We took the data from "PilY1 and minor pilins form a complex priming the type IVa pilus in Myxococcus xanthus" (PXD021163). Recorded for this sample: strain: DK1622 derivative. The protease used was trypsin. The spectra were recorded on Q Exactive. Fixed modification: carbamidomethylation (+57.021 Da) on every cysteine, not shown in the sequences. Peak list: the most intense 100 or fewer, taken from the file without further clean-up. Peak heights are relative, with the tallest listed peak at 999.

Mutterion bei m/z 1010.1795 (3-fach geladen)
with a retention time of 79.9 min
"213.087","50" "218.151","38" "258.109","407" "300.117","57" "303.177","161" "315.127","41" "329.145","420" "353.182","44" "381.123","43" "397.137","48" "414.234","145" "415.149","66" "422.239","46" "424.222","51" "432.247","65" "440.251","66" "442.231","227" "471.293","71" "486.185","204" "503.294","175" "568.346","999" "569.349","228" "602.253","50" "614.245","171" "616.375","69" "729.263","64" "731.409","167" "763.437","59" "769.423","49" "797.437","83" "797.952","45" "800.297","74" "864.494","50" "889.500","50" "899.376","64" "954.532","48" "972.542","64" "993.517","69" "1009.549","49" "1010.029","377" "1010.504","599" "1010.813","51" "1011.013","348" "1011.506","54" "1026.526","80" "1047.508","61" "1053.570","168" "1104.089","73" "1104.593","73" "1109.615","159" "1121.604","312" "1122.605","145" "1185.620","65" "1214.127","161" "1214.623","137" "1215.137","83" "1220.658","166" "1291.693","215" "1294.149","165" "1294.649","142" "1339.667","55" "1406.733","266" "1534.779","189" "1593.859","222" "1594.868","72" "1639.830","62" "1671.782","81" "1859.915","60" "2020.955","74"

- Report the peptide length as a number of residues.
  Residues: 30.

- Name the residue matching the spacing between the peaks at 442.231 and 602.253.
  The gap comes to 160.022. The residue that fits is cysteine (C) with carbamidomethylation, residue mass 160.031.

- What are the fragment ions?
  y6 568.346, b4 329.145, b3 258.109, y6 13C 569.349, b5 442.231, y16 1593.859, y12-18 1291.693, y21^2 1053.570, y7 731.409, y25^2 1294.149, y24^2 1214.127, y10 1109.615, y8-17^2 414.234, y25^2 13C 1294.649, y24^2 13C 1214.623, y16^2 797.437, y22^2 13C 1104.593, y22^2 1104.089, y16 13C 1594.868, y5 471.293, y23^2 1185.620, y9 972.542, b5-18 424.222, y18^2 889.500, b6 602.253, internal-PPGVA 422.239, internal-CGY 381.123, y2 218.151

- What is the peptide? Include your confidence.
  GAEALCGYTAQEALGGGLTVHQLYPPGVAK
Probability correct: 0.99
Close rivals: none

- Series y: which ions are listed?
  y2, y5, y6, y7, y9, y10, y16, y18, y21, y22, y23, y24 and y25.

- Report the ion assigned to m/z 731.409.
  It is y7 at m/z 731.409: the last 7 residues (YPPGVAK), charge 1+.